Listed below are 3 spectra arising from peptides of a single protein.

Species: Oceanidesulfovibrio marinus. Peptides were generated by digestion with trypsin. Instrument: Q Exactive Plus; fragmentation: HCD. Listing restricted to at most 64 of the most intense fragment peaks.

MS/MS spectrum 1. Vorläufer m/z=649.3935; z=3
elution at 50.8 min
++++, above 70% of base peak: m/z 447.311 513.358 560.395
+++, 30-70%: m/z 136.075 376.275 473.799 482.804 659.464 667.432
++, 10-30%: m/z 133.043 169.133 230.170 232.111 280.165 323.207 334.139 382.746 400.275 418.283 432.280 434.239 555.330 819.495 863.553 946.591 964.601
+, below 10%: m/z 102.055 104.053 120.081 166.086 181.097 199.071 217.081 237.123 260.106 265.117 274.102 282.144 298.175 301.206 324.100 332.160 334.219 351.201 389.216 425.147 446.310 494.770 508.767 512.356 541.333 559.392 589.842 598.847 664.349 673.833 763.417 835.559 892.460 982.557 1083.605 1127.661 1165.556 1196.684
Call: [TMT6plex]-AVLPGPVTYC[Carbamidomethyl]VLAK[TMT6plex]
Confidence in the match: 99%
Peaks accounted for:
376.275 → y1
447.311 → y2
560.395 → y3
659.464 → y4
819.495 → y5
982.557 → y6
1083.605 → y7
301.206 → b1
400.275 → b2
513.358 → b3
667.432 → b5
863.553 → b7
964.601 → b8
1127.661 → b9
946.591 → b8-18
835.559 → a7
232.111 → int(C[Carbamidomethyl]V-28)
237.123 → int(TY-28)
260.106 → int(C[Carbamidomethyl]V)
265.117 → int(TY)
280.165 → int(PVT-18)
298.175 → int(PVT)
324.100 → int(YC[Carbamidomethyl])
351.201 → int(PGPV)
425.147 → int(TYC[Carbamidomethyl])
133.043 → imm(C(cam))
136.075 → imm(Y)
230.170 → cleaved tag

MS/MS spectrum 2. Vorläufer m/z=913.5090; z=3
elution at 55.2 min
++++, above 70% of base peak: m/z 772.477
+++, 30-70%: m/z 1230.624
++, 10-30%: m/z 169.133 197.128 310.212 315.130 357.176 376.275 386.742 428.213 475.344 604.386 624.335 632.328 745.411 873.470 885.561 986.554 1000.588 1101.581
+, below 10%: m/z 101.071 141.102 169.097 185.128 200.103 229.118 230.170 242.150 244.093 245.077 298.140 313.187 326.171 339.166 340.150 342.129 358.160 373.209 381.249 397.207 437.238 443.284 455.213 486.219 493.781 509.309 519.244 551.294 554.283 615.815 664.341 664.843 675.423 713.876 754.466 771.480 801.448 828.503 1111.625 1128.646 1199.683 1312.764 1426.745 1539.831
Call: [TMT6plex]-C[Carbamidomethyl]ELIQLDEPVLAQDLPAEVK[TMT6plex]
Confidence in the match: 99%
Peaks accounted for:
376.275 → y1
475.344 → y2
604.386 → y3
675.423 → y4
772.477 → y5
386.742 → y5(2+)
885.561 → y6
443.284 → y6(2+)
1000.588 → y7
1128.646 → y8
1199.683 → y9
1312.764 → y10
519.244 → b2
632.328 → b3
745.411 → b4
873.470 → b5
986.554 → b6
1101.581 → b7
1230.624 → b8
1426.745 → b10
1539.831 → b11
754.466 → y5-18
1111.625 → y8-17
141.102 → int(PA-28)
169.097 → int(PA)
169.133 → int(PV-28)
185.128 → int(LA)
197.128 → int(PV)
200.103 → int(AQ)
229.118 → int(LD)
242.150 → int(IQ)
244.093 → int(QD)
245.077 → int(DE)
298.140 → int(PAE)
310.212 → int(PVL)
313.187 → int(LAQ)
315.130 → int(AQD)
326.171 → int(EPV)
340.150 → int(LDE-18)
342.129 → int(DEP)
357.176 → int(QLD)
358.160 → int(LDE)
381.249 → int(PVLA)
397.207 → int(DLPA)
428.213 → int(LAQD)
455.213 → int(LDEP)
486.219 → int(QLDE)
509.309 → int(PVLAQ)
624.335 → int(PVLAQD)
101.071 → imm(Q)
230.170 → cleaved tag

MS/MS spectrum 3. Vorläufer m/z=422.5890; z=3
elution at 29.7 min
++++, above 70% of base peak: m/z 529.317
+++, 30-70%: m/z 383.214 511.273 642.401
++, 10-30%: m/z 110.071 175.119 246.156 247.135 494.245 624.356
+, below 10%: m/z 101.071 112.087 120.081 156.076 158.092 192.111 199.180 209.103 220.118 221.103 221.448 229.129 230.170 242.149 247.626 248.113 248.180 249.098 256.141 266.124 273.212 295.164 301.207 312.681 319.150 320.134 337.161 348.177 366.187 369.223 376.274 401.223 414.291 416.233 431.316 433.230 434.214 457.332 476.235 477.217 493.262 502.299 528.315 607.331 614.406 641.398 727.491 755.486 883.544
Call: [TMT6plex]-ALDLIQHAR
Confidence in the match: 99%
Peaks accounted for:
175.119 → y1
246.156 → y2
383.214 → y3
192.111 → y3(2+)
511.273 → y4
256.141 → y4(2+)
624.356 → y5
312.681 → y5(2+)
369.223 → y6(2+)
301.207 → b1
414.291 → b2
529.317 → b3
642.401 → b4
755.486 → b5
883.544 → b6
158.092 → y1-17
229.129 → y2-17
366.187 → y3-17
493.262 → y4-18
494.245 → y4-17
247.626 → y4-17(2+)
607.331 → y5-17
273.212 → a1
614.406 → a4
727.491 → a5
209.103 → int(HA)
242.149 → int(IQ)
266.124 → int(QH)
337.161 → int(QHA)
101.071 → imm(Q)
110.071 → imm(H)
112.087 → imm(R-17)
230.170 → cleaved tag

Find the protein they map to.
5-methyltetrahydropteroyltriglutamate--homocysteine methyltransferase (metE, A0ABX6NJU3).

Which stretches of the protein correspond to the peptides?
AVLPGPVTYCVLAK (153-166), CELIQLDEPVLAQDLPAEVK (196-215), ALDLIQHAR (300-308).

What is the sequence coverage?
Sequence coverage is 6% (43 of 762 residues).